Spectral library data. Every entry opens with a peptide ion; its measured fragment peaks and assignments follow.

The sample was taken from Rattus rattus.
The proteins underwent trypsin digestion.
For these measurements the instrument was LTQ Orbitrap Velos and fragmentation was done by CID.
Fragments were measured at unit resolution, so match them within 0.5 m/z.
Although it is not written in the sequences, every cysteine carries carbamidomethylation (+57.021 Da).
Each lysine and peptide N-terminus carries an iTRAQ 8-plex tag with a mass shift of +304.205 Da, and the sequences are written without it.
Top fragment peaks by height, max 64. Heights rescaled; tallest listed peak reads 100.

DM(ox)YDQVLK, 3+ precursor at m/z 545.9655
* Peak: 175.17 / 6
* Peak: 201.20 / 2
* Peak: 219.23 / 3
* Peak: 244.16 / 3
* Peak: 279.22 / 3
* Peak: 282.79 / 10 "y2^2"
* Peak: 283.44 / 2
* Peak: 288.35 / 3
* Peak: 305.33 / 4
* Peak: 328.32 / 4
* Peak: 332.46 / 2
* Peak: 388.24 / 3
* Peak: 396.47 / 2 "y4^2"
* Peak: 403.33 / 18
* Peak: 404.37 / 4
* Peak: 407.26 / 3
* Peak: 420.34 / 4 "b1"
* Peak: 423.38 / 12 "b4^2"
* Peak: 431.86 / 6
* Peak: 447.42 / 5
* Peak: 450.52 / 4
* Peak: 451.42 / 81 "y1"
* Peak: 452.40 / 10 "y1 isotope"
* Peak: 475.35 / 8
* Peak: 476.33 / 3
* Peak: 478.09 / 3
* Peak: 487.35 / 38 "b5^2"
* Peak: 495.87 / 3
* Peak: 502.35 / 6
* Peak: 503.26 / 3
* Peak: 505.02 / 14
* Peak: 505.88 / 2
* Peak: 514.00 / 14
* Peak: 514.92 / 3
* Peak: 518.47 / 3
* Peak: 563.52 / 5
* Peak: 564.45 / 100 "y2"
* Peak: 565.44 / 17 "y2 isotope"
* Peak: 567.30 / 13 "b2"
* Peak: 568.25 / 2 "b2 isotope"
* Peak: 593.53 / 31 "b7^2"
* Peak: 615.33 / 8
* Peak: 663.55 / 11 "y3"
* Peak: 664.58 / 4 "y3 isotope"
* Peak: 666.58 / 6
* Peak: 669.39 / 3
* Peak: 687.40 / 20
* Peak: 688.42 / 6
* Peak: 708.57 / 3
* Peak: 709.57 / 8
* Peak: 730.45 / 9 "b3"
* Peak: 762.49 / 4
* Peak: 791.63 / 2 "y4"
* Peak: 801.50 / 2
* Peak: 845.48 / 7 "b4"
* Peak: 846.50 / 2 "b4 isotope"
* Peak: 915.53 / 8
* Peak: 916.49 / 4
* Peak: 947.54 / 9
* Peak: 948.56 / 5
* Peak: 973.52 / 43 "b5"
* Peak: 974.52 / 14 "b5 isotope"
* Peak: 1072.56 / 17 "b6"
* Peak: 1073.58 / 9 "b6 isotope"
Match probability: 0.99

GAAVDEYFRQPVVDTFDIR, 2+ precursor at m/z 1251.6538
* Peak: 433.32 / 10 "b2"
* Peak: 504.33 / 10 "b3"
* Peak: 603.54 / 6 "b4"
* Peak: 633.49 / 4 "y5-H2O"
* Peak: 651.42 / 51 "y5"
* Peak: 652.35 / 13 "y5 isotope"
* Peak: 718.48 / 35 "b5"
* Peak: 719.50 / 11 "b5 isotope"
* Peak: 819.73 / 5
* Peak: 847.51 / 9 "b6"
* Peak: 865.60 / 4 "y7"
* Peak: 884.61 / 4
* Peak: 888.22 / 4
* Peak: 893.40 / 14 "y14^2"
* Peak: 894.19 / 5
* Peak: 1010.69 / 7 "b7"
* Peak: 1061.66 / 16 "y9"
* Peak: 1062.62 / 9 "y9 isotope"
* Peak: 1108.42 / 9
* Peak: 1134.59 / 12
* Peak: 1135.72 / 8
* Peak: 1141.73 / 4
* Peak: 1142.59 / 4
* Peak: 1172.77 / 9
* Peak: 1173.83 / 9
* Peak: 1174.70 / 4
* Peak: 1175.69 / 4
* Peak: 1189.72 / 5 "y10"
* Peak: 1198.75 / 5
* Peak: 1220.13 / 6
* Peak: 1220.86 / 7
* Peak: 1222.36 / 4
* Peak: 1271.70 / 5
* Peak: 1313.73 / 12 "b9"
* Peak: 1314.76 / 5 "b9 isotope"
* Peak: 1413.78 / 7 "a10"
* Peak: 1425.70 / 4
* Peak: 1441.79 / 8 "b10"
* Peak: 1442.79 / 6 "b10 isotope"
* Peak: 1479.88 / 5
* Peak: 1497.78 / 16
* Peak: 1498.75 / 13
* Peak: 1610.10 / 5
* Peak: 1637.85 / 8 "b12 or y13-H2O"
* Peak: 1638.82 / 5
* Peak: 1655.91 / 4 "y13"
* Peak: 1656.84 / 5 "y13 isotope"
* Peak: 1725.12 / 4
* Peak: 1726.02 / 5
* Peak: 1737.23 / 4
* Peak: 1750.15 / 5
* Peak: 1751.00 / 4
* Peak: 1767.00 / 7 "y14-H2O"
* Peak: 1768.04 / 12
* Peak: 1769.04 / 4
* Peak: 1784.91 / 17 "y14"
* Peak: 1785.92 / 12 "y14 isotope"
* Peak: 1786.97 / 10
* Peak: 1834.05 / 5 "b14-H2O"
* Peak: 1835.28 / 6
* Peak: 1851.15 / 5
* Peak: 1851.99 / 100 "b14"
* Peak: 1853.06 / 79 "b14 isotope"
* Peak: 1854.03 / 18
Match probability: 0.99

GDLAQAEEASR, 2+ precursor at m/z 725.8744
* Peak: 333.28 / 11 "y3"
* Peak: 362.34 / 15 "b1"
* Peak: 462.32 / 21 "y4"
* Peak: 476.33 / 7
* Peak: 477.31 / 81 "b2"
* Peak: 478.31 / 10 "b2 isotope"
* Peak: 508.44 / 10
* Peak: 590.29 / 32 "b3"
* Peak: 591.29 / 15
* Peak: 595.38 / 7
* Peak: 644.39 / 7
* Peak: 661.30 / 25 "b4"
* Peak: 662.24 / 30 "y6"
* Peak: 663.22 / 8 "y6 isotope"
* Peak: 686.22 / 8
* Peak: 690.86 / 7
* Peak: 692.08 / 20
* Peak: 692.97 / 53
* Peak: 694.42 / 7
* Peak: 695.53 / 10
* Peak: 696.67 / 8
* Peak: 743.43 / 10
* Peak: 772.18 / 7
* Peak: 773.21 / 10 "y7-NH3"
* Peak: 789.10 / 26
* Peak: 790.15 / 21
* Peak: 791.26 / 8
* Peak: 804.37 / 7
* Peak: 845.46 / 7
* Peak: 860.12 / 11
* Peak: 861.14 / 32 "y8"
* Peak: 862.11 / 11 "y8 isotope"
* Peak: 934.84 / 7
* Peak: 944.21 / 9
* Peak: 974.18 / 100 "y9"
* Peak: 975.17 / 42 "y9 isotope"
* Peak: 989.15 / 15
* Peak: 990.24 / 7
* Peak: 1073.17 / 7
* Peak: 1089.13 / 11
* Peak: 1090.11 / 10
* Peak: 1118.13 / 9
* Peak: 1119.03 / 8
* Peak: 1143.82 / 10
* Peak: 1144.94 / 12
* Peak: 1146.11 / 49
* Peak: 1146.93 / 69
* Peak: 1147.84 / 27
* Peak: 1203.04 / 11
* Peak: 1203.84 / 16
* Peak: 1230.69 / 9
* Peak: 1231.81 / 9
* Peak: 1232.74 / 18
* Peak: 1233.72 / 7
* Peak: 1286.74 / 7
* Peak: 1287.79 / 7
* Peak: 1288.76 / 9
* Peak: 1289.74 / 7
* Peak: 1290.72 / 7
* Peak: 1302.56 / 8
* Peak: 1304.75 / 9
* Peak: 1306.75 / 14
* Peak: 1307.84 / 9
* Peak: 1308.73 / 10
Match probability: 0.99